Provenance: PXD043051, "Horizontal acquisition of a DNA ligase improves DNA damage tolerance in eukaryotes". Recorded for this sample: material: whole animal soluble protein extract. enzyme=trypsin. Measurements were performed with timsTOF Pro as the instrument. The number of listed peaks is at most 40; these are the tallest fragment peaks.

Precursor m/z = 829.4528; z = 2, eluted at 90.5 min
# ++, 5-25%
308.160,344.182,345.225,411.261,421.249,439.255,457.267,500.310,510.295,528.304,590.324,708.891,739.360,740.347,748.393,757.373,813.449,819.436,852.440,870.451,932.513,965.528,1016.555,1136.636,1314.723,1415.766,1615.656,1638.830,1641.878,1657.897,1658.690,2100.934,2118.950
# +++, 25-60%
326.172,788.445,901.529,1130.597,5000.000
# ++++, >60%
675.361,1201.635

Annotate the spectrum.
345.23  y3
675.36  y6
788.45  y7
901.53  y8
1016.56  y9
1130.60  y10
1201.64  y11
1314.72  y12
1415.77  y13
344.18  b3
457.27  b4
528.30  b5
757.37  b7
870.45  b8
326.17  b3-18
439.26  b4-18
510.30  b5-18
739.36  b7-18
740.35  b7-17
852.44  b8-18
965.53  b9-18
500.31  a5
1657.90  prec

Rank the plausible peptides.
EITIANDLIGC[+57.0215]IIGR
Confidence: almost certain

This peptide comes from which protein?
K Homology domain-containing protein (EDS130_LOCUS4125, A0A816DZR4, Adineta ricciae), residues 279 to 293 (not unique: other genes encoding it, 13).

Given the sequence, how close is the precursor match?
The m/z should be 829.4507 in theory, so the error is +2.5 ppm.

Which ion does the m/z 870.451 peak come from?
m/z 870.451 is labelled b8, which refers to the first 8 residues (EITIANDL), charge 1+.